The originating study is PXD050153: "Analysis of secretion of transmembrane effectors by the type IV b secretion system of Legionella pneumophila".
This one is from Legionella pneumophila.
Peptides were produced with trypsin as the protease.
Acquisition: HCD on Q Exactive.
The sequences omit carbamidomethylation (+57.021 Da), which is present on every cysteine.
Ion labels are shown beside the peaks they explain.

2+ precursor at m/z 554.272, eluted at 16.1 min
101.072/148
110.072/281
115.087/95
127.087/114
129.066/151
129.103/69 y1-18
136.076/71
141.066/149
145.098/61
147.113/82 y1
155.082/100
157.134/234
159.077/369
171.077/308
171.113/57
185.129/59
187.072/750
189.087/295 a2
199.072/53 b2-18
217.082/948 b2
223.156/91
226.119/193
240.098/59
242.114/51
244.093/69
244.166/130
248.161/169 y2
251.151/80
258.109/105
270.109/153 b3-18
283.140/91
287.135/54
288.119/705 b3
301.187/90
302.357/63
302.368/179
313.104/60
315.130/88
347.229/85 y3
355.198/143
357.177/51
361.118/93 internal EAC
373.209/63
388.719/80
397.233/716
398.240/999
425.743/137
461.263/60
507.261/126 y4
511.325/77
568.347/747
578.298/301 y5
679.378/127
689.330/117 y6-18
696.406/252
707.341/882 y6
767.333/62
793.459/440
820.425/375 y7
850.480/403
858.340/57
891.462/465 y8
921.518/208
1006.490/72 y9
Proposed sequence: TDAIEACVTK
Posterior probability: 0.99
Mods: only the fixed ones | Explained intensity: 36% | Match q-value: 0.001 | Neutral mass: 1106.529 Da
Further peaks fit a co-eluting peptide: GEAGPQGLPGPK/2 at m/z 554.30, with 187.072 is b2; 244.166 is y2; 258.109 is b3; 301.187 is y3; 315.130 is b4; 398.240 is y4; 511.325 is y5; 568.347 is y6; 696.406 is y7; 793.459 is y8; 850.480 is y9; 921.518 is y10